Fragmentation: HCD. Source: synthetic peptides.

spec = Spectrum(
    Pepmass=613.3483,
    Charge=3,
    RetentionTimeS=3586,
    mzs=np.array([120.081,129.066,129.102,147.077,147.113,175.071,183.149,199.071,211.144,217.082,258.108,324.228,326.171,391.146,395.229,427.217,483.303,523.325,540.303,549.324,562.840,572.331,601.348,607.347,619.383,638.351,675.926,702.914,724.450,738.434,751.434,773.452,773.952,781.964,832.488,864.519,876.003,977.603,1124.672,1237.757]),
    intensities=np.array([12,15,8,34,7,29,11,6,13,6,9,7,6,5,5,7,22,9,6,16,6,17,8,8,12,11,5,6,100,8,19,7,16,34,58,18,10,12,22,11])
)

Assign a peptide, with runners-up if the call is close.
SSTDPIIFLLLDKTFK
Chance of being right: 99%
Next best: none found

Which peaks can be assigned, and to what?
147.11 [y1], 395.23 [y3], 523.33 [y4], 638.35 [y5], 751.43 [y6], 864.52 [y7], 977.60 [y8], 1124.67 [y9], 562.84 [y9^2], 1237.76 [y10], 619.38 [y10^2], 675.93 [y11^2], 724.45 [y12^2], 781.96 [y13^2], 832.49 [y14^2], 876.00 [y15^2], 175.07 [b2], 391.15 [b4], 129.10 [y1-H2O], 773.45 [y13-NH3^2], 258.11 [b3-H2O], 147.08 [a2], 607.35 [parent-H2O^3], 183.15 [internal PI-CO], 199.07 [internal TD-H2O], 211.14 [internal PI], 217.08 [internal TD], 324.23 [internal PII], 326.17 [internal DPI], 427.22 [internal TDPI], 120.08 [immonium F]

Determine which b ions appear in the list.
b2 and b4.

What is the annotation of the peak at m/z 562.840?
m/z 562.840 is labelled y9^2, which refers to the last 9 residues (FLLLDKTFK), charge 2+.